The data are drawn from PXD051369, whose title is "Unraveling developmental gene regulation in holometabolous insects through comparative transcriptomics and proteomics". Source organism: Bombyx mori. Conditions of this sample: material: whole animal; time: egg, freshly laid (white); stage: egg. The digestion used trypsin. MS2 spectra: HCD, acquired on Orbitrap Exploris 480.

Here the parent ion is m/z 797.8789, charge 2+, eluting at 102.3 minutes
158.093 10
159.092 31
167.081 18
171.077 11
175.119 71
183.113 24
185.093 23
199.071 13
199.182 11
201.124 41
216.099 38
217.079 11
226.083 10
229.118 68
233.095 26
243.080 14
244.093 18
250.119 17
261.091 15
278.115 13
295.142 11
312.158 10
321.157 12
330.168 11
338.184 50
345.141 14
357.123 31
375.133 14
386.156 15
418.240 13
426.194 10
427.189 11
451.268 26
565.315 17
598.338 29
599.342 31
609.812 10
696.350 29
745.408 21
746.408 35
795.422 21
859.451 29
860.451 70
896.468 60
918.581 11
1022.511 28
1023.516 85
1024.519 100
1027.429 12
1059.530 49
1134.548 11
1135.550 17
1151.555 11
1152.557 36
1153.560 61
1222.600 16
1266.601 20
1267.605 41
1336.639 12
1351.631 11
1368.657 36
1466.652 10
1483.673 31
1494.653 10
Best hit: LDTNEYNFFIYR - very strong
PTMs: none
Intensity explained: 27%
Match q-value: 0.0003
Residues whose order the peaks leave open: L1-D2
Peak identities:
158.093 10 y1-NH3
159.092 31 unknown
167.081 18 unknown
171.077 11 unknown
175.119 71 y1
183.113 24 unknown
185.093 23 unknown
199.071 13 unknown
199.182 11 unknown
201.124 41 a2
216.099 38 unknown
217.079 11 unknown
226.083 10 unknown
229.118 68 b2
233.095 26 unknown
243.080 14 unknown
244.093 18 unknown
250.119 17 unknown
261.091 15 unknown
278.115 13 unknown
295.142 11 unknown
312.158 10 b3-H2O
321.157 12 y2-NH3
330.168 11 b3
338.184 50 y2
345.141 14 internal TNE
357.123 31 unknown
375.133 14 unknown
386.156 15 unknown
418.240 13 unknown
426.194 10 b4-H2O
427.189 11 b4-NH3
451.268 26 y3
565.315 17 unknown
598.338 29 y4
599.342 31 unknown
609.812 10 unknown
696.350 29 unknown
745.408 21 y5
746.408 35 unknown
795.422 21 unknown
859.451 29 y6
860.451 70 unknown
896.468 60 unknown
918.581 11 unknown
1022.511 28 y7
1023.516 85 unknown
1024.519 100 unknown
1027.429 12 unknown
1059.530 49 unknown
1134.548 11 unknown
1135.550 17 unknown
1151.555 11 y8
1152.557 36 unknown
1153.560 61 unknown
1222.600 16 unknown
1266.601 20 unknown
1267.605 41 unknown
1336.639 12 unknown
1351.631 11 unknown
1368.657 36 unknown
1466.652 10 unknown
1483.673 31 unknown
1494.653 10 unknown
Likely interfering peptide: EMNYYTVMFGVSR/2 at m/z 798.87, with b2 261.091, b3 375.133, y4 418.240, y5 565.315, y6 696.350, y7 795.422, y8 896.468, y9 1059.530, y10 1222.600, y11 1336.639